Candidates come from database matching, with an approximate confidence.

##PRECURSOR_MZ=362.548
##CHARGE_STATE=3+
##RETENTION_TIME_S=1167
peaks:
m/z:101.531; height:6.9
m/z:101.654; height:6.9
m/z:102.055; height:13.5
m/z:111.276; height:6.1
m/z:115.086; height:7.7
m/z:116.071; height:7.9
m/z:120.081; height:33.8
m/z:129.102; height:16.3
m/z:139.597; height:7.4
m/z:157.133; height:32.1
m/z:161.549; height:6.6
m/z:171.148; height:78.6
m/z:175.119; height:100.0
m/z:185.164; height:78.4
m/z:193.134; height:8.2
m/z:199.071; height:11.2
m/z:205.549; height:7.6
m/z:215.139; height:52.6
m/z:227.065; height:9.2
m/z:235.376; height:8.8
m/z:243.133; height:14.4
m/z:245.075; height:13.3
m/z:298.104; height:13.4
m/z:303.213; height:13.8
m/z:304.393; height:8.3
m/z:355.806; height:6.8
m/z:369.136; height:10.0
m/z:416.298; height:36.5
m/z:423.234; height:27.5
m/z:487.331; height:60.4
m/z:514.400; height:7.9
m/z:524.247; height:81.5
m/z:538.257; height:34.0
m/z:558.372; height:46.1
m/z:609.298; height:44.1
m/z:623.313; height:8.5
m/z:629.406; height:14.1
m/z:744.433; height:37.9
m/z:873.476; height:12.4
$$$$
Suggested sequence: VLEDAAALKR
Assignment confidence: 99%
Alternatives: nothing close
Elemental formula: C47H84N14O15
Monoisotopic mass: 1084.6241 Da
Explained intensity: 51%
Bond coverage: 8 of 9
Stretches of unproven order: V1-L2
Peaks accounted for: y1 = 175.119; y2 = 303.213; y3 = 416.298; y4 = 487.331; y5 = 558.372; y6 = 629.406; y7 = 744.433; y8 = 873.476; a2 = 185.164; internal LE-CO = 215.139; internal ED-H2O = 227.065; internal LE = 243.133; internal ED = 245.075; immonium E = 102.055

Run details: The sample material stems from Prorocentrum donghaiense. Trypsin digestion, Strata-X C18 desalting, high-pH reversed-phase fractionation into 10 fractions, each analysed twice by nano-LC-MS/MS on a Q Exactive HF, data-dependent top-30 acquisition, label-free. Conditions of this sample: material: cells (field phytoplankton); setting: coastal sea, dinoflagellate bloom area; extract: tryptic peptides, high-pH reversed-phase fraction. The digesting enzyme was trypsin. The peptide ions were fragmented by HCD; the mass spectrometer was Q Exactive HF.